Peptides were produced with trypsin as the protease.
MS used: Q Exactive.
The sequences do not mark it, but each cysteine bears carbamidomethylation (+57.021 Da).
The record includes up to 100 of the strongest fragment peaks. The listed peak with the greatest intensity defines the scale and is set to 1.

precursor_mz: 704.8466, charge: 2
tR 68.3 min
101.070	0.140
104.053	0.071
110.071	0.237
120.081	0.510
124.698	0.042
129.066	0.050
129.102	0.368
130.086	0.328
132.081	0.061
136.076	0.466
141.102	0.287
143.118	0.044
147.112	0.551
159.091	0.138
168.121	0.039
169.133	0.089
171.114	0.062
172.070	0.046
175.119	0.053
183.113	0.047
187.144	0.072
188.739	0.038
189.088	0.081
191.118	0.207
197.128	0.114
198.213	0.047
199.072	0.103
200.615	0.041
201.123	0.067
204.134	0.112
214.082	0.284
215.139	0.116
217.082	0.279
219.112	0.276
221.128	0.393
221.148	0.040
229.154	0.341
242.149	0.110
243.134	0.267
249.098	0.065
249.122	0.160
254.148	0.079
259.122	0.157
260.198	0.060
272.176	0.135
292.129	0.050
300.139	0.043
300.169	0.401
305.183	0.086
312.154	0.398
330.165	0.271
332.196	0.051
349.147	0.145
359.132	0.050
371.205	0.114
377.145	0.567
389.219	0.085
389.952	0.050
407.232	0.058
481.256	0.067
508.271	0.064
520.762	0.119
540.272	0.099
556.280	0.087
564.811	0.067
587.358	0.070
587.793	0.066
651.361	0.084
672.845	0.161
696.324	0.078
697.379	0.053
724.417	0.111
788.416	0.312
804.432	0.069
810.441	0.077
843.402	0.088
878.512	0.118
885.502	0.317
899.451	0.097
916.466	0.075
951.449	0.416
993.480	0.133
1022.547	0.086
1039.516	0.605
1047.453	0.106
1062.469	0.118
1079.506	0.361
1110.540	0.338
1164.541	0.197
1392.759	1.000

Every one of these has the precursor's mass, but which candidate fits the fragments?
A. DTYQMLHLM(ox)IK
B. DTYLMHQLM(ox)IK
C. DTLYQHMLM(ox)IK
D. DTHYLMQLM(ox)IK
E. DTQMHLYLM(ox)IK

C; DTLYQHMLM(ox)IK. Count the b and y ions that match: 4 for A, 5 for B, 9 for C, 4 for D and 4 for E.

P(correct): 85%
Peak identities: 147.11 = y1+, 260.20 = y2+, 407.23 = y3+, 651.36 = y5+, 788.42 = y6+, 916.47 = y7+, 540.27 = y8++, 217.08 = b2+, 330.17 = b3+, 129.10 = y1-H2O+, 130.09 = y1-NH3+, 389.22 = y3-H2O+, 587.36 = y5-CH4SO+, 724.42 = y6-CH4SO+, 899.45 = y7-NH3+, 508.27 = y8-CH4SO++, 199.07 = b2-H2O+, 312.15 = b3-H2O+, 189.09 = a2+, 101.07 = immonium Q, 104.05 = immonium M, 110.07 = immonium H, 136.08 = immonium Y